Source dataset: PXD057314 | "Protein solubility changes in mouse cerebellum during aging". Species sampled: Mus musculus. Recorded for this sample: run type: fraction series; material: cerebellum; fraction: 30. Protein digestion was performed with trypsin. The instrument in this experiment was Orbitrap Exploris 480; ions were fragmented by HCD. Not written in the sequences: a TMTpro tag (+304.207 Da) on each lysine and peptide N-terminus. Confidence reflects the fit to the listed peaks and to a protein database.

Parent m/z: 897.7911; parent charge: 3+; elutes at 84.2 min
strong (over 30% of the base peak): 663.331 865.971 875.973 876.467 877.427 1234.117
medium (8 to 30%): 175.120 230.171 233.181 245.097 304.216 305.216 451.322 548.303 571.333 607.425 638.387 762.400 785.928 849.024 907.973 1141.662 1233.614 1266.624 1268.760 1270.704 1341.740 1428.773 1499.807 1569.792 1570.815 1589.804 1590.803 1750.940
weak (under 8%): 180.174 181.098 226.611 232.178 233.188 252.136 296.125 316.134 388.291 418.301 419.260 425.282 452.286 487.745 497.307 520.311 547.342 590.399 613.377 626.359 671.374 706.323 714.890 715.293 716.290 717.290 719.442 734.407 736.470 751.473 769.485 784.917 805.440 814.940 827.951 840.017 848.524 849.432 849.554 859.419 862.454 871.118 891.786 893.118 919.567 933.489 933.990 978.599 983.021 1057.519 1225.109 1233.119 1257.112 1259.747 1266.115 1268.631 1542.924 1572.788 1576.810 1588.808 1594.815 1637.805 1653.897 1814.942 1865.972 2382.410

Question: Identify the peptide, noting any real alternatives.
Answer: NEDVDPM[Oxidation]AASAEYELEKR [0.99]

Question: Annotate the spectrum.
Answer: 877.43 is b5; 876.47 is y13-64^2 isotope; 875.97 is y13-64^2; 663.33 is b3; 1750.94 is y13-64; 175.12 is y1; 1428.77 is y9; 1499.81 is y10; 762.40 is b4; 907.97 is y13^2; 607.43 is y2; 1341.74 is y8; 1141.66 is y6; 1270.70 is y7; 571.33 is y6^2; 548.30 is b2; 785.93 is y11^2; 305.22 is tag ion; 304.22 is y2^2; 978.60 is y5; 671.37 is y8^2; 849.55 is y4; 419.26 is b1; 316.13 is internal-PM[Oxidation]A; 734.41 is a4; 1865.97 is y14-64; 719.44 is y3-17; 1814.94 is y13; 425.28 is y4^2; 714.89 is y9^2; 1057.52 is b7-64; 849.43 is a5; 590.40 is y2-17; 891.79 is p-18^3; 520.31 is a2; 859.42 is b5-18; 1653.90 is y12-64; 736.47 is y3